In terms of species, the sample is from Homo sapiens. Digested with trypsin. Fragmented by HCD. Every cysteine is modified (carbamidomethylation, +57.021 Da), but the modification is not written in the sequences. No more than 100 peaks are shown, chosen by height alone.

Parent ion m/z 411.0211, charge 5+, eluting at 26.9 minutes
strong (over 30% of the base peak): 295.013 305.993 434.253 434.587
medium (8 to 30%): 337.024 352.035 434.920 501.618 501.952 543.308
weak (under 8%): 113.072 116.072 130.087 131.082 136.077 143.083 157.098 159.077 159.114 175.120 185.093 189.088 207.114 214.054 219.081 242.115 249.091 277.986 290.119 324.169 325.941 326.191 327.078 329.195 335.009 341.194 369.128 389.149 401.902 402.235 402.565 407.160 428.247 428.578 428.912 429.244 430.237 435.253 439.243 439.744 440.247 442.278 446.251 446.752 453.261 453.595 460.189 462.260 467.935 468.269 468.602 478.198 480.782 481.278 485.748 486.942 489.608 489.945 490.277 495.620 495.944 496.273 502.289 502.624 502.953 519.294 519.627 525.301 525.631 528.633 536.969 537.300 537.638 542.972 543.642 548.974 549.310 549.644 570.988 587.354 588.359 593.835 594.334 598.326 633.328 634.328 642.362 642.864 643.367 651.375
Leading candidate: ASTM[Oxidation]AATTPSRPAGHRLPGR, confident, 99%
Mods: oxidation on M4; Theoretical neutral mass: 2050.0490 Da; Precursor mass error: +9.8 ppm; Intensity explained: 41%; From protein: Protein CIMAP1D (CIMAP1D, Q3SX64); Organism: Homo sapiens
Marked peaks: 434.253: y12^3, 434.587: y12^3 iso1, 501.618: y14^3, 434.920: y12^3 iso2, 501.952: y14^3 iso1, 502.289: y14^3 iso2, 467.935: y13^3, 642.362: y12-NH3^2, 175.120: y1, 525.301: y15^3, 468.269: y13^3 iso1, 480.782: y9^2, 549.310: y16^3 iso1, 468.602: y13^3 iso2, 478.198: b5, 525.631: y15^3 iso1, 435.253: y12^3 iso3, 159.077: b2, 548.974: y16^3, 642.864: y12-NH3^2 iso1, 407.160: b4, 131.082: a2, 593.835: y11-NH3^2, 402.235: y11^3 iso1, 502.624: y14^3 iso3, 401.902: y11^3, 549.644: y16^3 iso2, 389.149: b4-H2O, 329.195: y3, 442.278: y4, 643.367: y12-NH3^2 iso2, 242.115: b3-H2O, 341.194: PSR internal, 290.119: M[Oxidation]AA internal, 460.189: b5-H2O